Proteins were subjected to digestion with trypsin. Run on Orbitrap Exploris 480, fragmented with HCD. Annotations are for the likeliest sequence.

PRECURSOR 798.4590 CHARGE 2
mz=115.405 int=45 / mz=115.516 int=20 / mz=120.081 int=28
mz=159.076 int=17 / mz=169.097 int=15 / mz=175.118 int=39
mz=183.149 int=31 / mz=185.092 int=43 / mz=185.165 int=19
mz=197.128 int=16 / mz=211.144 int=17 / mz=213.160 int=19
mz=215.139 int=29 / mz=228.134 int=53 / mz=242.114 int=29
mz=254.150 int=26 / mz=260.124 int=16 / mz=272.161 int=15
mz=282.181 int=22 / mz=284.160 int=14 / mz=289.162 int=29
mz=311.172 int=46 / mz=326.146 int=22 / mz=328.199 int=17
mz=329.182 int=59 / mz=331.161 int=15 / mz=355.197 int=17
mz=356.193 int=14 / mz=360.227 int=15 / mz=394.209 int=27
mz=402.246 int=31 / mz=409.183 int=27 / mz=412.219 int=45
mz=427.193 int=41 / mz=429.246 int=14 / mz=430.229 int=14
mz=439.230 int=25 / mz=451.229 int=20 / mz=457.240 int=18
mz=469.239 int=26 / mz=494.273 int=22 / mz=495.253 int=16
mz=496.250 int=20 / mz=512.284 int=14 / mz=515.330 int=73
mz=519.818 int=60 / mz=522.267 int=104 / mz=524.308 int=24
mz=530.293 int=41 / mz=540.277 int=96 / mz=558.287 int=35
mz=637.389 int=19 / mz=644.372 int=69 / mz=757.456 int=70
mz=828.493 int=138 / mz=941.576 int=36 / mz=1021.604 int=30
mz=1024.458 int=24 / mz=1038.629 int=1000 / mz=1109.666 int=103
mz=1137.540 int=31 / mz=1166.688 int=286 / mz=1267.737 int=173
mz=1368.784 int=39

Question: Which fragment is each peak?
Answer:
1038.629 y9
1166.688 y11
1267.737 y12
828.493 y7
1109.666 y10
540.277 b7-H2O
515.330 y4
757.456 y6
644.372 y5
519.818 y9²⁺
329.182 b4
228.134 b3
311.172 b4-H2O
412.219 b5-H2O
530.293 a7
175.118 y1
1368.784 y13
941.576 y8
558.287 b7
402.246 y3
183.149 internal PI-CO
1021.604 y9-NH3
289.162 y2
242.114 internal TTG-H2O
215.139 internal LT
469.239 b6-H2O
254.150 internal GLT-H2O
524.308 internal PIALE
282.181 internal API
637.389 internal PIALEI
159.076 internal TG
211.144 internal PI
260.124 internal TTG
197.128 internal LT-H2O
331.161 internal TTGA
272.161 internal GLT
169.097 internal AP
430.229 b5

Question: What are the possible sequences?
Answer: GGLTTGAPIALEIINR (99%)

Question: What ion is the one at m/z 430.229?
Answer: The ion observed at m/z 430.229 is b5. It represents the first 5 residues (GGLTT), charge 1+.

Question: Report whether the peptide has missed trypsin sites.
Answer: No.

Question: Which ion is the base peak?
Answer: m/z 1038.629: y9, the last 9 residues (PIALEIINR), charge 1+.